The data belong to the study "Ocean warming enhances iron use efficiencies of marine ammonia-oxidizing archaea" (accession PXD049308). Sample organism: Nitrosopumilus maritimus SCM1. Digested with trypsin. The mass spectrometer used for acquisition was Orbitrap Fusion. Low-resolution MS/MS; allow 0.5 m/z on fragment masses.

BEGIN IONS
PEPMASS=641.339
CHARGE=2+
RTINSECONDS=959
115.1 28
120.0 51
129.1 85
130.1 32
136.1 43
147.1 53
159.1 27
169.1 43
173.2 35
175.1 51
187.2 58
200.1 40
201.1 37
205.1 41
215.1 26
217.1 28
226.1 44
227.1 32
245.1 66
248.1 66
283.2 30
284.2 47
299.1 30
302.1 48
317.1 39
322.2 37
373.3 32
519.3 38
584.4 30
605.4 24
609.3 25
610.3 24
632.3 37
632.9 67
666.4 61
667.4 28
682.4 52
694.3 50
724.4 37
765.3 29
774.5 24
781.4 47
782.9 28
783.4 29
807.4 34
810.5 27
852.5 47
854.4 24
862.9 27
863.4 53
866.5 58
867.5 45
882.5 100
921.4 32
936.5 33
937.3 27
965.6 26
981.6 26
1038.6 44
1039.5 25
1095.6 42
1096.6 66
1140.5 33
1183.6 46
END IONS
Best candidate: DSNLKDTFITK
Estimated confidence: secure
Matched intensity: 23%
Cleavages seen: 8 of 10
Protein: Cobalamin (Vitamin B12) biosynthesis CbiX protein (Nmar_0081, A9A120)
Position in protein: 217-227
Order not shown by the fragments: D1-N3
Fragment matches:
129.1: y1-H2O
248.1: y2
147.1: y1
175.1: a2
120.0: imm F
852.5: y7
317.1: b3
724.4: y6
632.3: precursor-H2O++
921.4: b8
299.1: b3-H2O
965.6: y8
609.3: y5
774.5: b7